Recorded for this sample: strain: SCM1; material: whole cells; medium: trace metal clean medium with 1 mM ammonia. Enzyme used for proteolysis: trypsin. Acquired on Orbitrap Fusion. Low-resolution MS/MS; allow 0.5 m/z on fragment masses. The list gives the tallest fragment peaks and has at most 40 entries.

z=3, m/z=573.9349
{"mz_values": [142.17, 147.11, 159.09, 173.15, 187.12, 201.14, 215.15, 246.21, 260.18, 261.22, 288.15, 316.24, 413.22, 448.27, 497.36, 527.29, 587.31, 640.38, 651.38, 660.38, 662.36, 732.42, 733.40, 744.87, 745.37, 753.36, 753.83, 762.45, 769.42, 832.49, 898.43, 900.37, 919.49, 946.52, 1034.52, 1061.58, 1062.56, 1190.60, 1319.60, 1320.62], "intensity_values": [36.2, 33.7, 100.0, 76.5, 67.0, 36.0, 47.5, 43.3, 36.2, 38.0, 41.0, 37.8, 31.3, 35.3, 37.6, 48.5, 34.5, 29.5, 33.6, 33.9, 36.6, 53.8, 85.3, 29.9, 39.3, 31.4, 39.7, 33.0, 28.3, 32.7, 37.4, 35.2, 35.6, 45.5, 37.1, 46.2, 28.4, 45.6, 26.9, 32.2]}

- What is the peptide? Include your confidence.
  #1 LTWEEYEELHENK [confident]

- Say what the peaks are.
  {"y1+": 147.11, "y2+": 261.22, "y4+": 527.29, "y5+": 640.38, "y6+": 769.42, "y7+": 898.43, "y8+": 1061.58, "y9+": 1190.60, "y10+": 1319.60, "y10++": 660.38, "y11++": 753.36, "b2+": 215.15, "a2+": 187.12, "imm. W": 159.09, "y8+ isotope": 1062.56}

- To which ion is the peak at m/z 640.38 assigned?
  m/z 640.38 is labelled y5+, which refers to the last 5 residues (LHENK), charge 1+.